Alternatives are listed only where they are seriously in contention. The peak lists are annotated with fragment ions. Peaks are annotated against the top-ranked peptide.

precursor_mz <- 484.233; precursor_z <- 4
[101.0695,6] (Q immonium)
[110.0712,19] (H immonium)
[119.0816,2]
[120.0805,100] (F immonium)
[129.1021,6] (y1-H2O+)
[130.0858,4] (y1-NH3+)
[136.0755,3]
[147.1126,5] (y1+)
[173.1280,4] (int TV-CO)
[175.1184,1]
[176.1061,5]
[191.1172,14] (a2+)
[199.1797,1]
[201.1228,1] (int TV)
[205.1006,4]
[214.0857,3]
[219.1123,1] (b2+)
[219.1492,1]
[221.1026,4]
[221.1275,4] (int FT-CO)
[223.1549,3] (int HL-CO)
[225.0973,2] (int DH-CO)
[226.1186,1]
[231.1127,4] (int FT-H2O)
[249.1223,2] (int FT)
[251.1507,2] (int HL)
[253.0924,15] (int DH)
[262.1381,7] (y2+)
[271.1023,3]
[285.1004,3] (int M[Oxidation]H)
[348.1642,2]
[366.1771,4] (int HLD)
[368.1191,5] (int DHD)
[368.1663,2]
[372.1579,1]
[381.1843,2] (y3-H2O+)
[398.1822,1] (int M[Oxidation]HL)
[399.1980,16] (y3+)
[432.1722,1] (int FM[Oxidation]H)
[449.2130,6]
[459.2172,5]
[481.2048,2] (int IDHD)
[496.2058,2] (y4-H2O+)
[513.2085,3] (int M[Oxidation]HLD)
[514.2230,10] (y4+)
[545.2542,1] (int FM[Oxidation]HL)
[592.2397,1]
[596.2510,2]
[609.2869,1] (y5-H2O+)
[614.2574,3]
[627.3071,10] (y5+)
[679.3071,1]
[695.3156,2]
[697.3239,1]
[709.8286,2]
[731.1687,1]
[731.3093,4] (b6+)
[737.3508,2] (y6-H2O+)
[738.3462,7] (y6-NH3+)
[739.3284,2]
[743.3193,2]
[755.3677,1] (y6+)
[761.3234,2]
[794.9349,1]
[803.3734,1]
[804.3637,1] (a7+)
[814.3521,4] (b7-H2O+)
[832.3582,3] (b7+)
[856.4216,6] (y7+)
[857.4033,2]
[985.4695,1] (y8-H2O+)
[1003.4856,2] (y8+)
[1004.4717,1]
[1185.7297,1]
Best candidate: AFM[Oxidation]HLDTVFTQIDHDK (0.99)
Modified residues: oxidation on M3
Monoisotopic mass: 1932.9040 Da
Matched intensity: 81%
Bonds covered: 11 of 15
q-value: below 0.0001
Protein match: Arginine deiminase (arcA, A0AA87TEY8)

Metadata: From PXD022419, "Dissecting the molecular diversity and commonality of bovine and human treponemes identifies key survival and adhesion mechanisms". Sample details: material: cell pellet. Enzyme: trypsin. The data come from Q Exactive.